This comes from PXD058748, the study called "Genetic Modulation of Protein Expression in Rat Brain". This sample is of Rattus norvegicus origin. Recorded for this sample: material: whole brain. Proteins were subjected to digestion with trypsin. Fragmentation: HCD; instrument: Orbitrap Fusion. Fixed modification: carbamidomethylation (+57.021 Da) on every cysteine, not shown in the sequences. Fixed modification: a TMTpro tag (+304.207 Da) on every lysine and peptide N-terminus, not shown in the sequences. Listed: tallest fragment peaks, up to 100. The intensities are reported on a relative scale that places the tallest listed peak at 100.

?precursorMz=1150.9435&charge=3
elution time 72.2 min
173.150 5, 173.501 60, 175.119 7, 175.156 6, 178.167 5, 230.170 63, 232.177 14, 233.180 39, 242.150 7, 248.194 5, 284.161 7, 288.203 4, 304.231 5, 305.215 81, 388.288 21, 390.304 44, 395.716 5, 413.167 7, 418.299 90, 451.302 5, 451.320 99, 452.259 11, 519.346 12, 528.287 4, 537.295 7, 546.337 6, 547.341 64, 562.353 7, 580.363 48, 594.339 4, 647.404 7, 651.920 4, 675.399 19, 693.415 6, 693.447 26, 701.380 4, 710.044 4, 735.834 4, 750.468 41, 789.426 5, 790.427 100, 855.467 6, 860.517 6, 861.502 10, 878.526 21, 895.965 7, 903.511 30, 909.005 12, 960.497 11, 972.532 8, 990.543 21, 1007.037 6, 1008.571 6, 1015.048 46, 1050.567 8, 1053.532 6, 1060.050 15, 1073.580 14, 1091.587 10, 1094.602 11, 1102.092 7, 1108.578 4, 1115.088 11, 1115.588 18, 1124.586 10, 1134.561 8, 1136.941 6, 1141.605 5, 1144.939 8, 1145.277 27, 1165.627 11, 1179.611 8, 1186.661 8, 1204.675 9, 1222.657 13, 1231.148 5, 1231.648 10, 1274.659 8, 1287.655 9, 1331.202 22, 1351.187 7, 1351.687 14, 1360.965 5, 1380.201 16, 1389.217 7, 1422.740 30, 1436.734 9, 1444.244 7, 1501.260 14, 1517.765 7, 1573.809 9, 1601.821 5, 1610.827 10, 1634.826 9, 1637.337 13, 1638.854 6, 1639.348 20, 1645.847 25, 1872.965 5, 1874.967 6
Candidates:
1. LEQDLSTIQSIQRPDAEGASEQGLEK	near certain, 99%
Formula: C134[13C]14H246N36[15N]4O53
Calculated monoisotopic mass: 3449.8135 Da
Mass error: -1.4 ppm
Explained intensity: 66%
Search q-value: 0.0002
Measured neutral mass: 3449.809 Da
Assignments: {"y1+": 451.32, "y2+": 580.36, "y3+": 693.45, "y4+": 750.47, "y5+": 878.53, "y7+": 1094.60, "y9+": 1222.66, "y11+": 1422.74, "y13+": 1634.83, "y14++": 895.97, "y17++": 1060.05, "y20++": 1231.15, "y21++": 1274.66, "y22++": 1331.20, "b1+": 418.30, "b2+": 547.34, "b3+": 675.40, "b4+": 790.43, "b5+": 903.51, "b6+": 990.54, "b7+": 1091.59, "b8+": 1204.68, "b13++": 909.01, "b15++": 1015.05, "b16++": 1050.57, "b17++": 1115.09, "b22++": 1351.19, "y2-H2O+": 562.35, "y5-H2O+": 860.52, "y5-NH3+": 861.50, "y23-NH3++": 1380.20, "y24-NH3++": 1444.24, "b6-H2O+": 972.53, "b7-H2O+": 1073.58, "b8-H2O+": 1186.66, "a1+": 390.30, "a2+": 519.35, "a3+": 647.40, "precursor-H2O+++": 1144.94, "precursor-NH3+++": 1145.28, "internal IQ": 242.15, "internal PDAE": 413.17, "tag ion": 305.22, "b17++ isotope": 1115.59, "y20++ isotope": 1231.65, "b22++ isotope": 1351.69}